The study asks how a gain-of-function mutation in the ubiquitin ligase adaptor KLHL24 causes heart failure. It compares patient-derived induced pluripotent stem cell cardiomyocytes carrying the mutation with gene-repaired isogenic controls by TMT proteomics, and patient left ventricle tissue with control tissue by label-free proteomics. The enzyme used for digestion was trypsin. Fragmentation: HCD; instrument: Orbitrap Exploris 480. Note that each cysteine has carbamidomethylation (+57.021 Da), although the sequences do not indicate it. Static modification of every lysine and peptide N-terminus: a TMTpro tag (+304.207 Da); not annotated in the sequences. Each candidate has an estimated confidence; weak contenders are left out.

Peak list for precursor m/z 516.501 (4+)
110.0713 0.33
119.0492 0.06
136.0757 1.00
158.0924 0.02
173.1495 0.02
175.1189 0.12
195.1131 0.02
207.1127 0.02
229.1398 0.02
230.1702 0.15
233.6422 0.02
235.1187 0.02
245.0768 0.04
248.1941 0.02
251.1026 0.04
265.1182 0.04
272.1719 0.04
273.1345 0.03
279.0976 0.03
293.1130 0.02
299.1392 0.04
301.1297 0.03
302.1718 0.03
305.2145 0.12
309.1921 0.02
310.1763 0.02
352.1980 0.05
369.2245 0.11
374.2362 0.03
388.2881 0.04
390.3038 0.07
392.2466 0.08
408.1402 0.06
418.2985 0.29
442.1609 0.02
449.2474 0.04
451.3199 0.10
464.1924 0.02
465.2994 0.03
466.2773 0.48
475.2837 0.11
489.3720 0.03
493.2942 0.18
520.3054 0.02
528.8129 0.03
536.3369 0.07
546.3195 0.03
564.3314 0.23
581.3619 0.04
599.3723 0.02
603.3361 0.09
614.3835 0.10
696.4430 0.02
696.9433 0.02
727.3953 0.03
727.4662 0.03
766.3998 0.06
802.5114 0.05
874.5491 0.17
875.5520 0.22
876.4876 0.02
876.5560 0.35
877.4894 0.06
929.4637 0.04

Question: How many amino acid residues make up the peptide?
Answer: A total of 14 residues.

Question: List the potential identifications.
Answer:
#1 STAYEDYYYHPPPR (99%)

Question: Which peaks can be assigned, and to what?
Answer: 110.0713 imm H; 136.0757 imm Y; 158.0924 y1-NH3; 175.1189 y1; 195.1131 int(PP); 233.6422 y4++; 235.1187 int(HP); 245.0768 int(ED); 251.1026 int(DY-CO); 265.1182 int(YE-CO); 272.1719 y2; 273.1345 int(YH-CO); 279.0976 int(DY); 293.1130 int(YE); 301.1297 int(YH); 302.1718 y5++; 305.2145 intact tag; 352.1980 y3-NH3; 369.2245 y3; 392.2466 b1; 408.1402 int(YED); 442.1609 int(DYY); 449.2474 y4-NH3; 464.1924 int(YYH); 465.2994 a2; 466.2773 y4; 475.2837 b2-H2O; 493.2942 b2; 536.3369 a3; 546.3195 b3-H2O; 564.3314 b3; 603.3361 y5; 727.3953 b4; 766.3998 y6; 929.4637 y7